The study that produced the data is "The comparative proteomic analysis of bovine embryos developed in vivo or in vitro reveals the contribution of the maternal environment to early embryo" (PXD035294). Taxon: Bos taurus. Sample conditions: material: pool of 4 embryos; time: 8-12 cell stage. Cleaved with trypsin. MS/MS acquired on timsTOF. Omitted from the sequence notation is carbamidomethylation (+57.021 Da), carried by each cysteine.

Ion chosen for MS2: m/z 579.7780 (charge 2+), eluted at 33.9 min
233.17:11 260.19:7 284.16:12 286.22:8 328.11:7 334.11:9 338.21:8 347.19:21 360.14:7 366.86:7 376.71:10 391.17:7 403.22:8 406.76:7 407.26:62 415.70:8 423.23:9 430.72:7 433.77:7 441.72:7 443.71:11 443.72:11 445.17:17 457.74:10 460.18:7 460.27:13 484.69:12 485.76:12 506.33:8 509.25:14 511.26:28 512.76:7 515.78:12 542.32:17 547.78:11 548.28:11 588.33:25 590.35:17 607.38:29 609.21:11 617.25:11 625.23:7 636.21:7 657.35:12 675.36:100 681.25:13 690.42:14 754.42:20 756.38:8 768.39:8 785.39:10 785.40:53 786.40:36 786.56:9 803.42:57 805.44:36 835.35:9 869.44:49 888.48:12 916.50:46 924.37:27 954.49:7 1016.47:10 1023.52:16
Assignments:
- 260.19: y2 +LK
- 407.26: y3 +F
- 506.33: y4 +V
- 607.38: y5 +T
- 754.42: y6 +M[Oxidation]
- 869.44: y7 +D
- 1016.47: y8 +M[Oxidation]
- 590.35: y5-NH3
- 690.42: y6-CH4SO
- 805.44: y7-CH4SO
- 1023.52: y9-CH4SO
- 547.78: prec-CH4SO++
- 548.28: prec-CH4SO++ M+1
Proposed peptide: AAM[Oxidation]DM[Oxidation]TVFLK [99%]
PTMs: oxidation on M3 and oxidation on M5 | Formula: C50H83N11O16S2 | Error: -4.0 ppm | Intensity explained: 27% | Bonds covered: 7 of 9 | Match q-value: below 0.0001 | Protein's organism: Bos taurus | Stretches of unproven order: L9-K10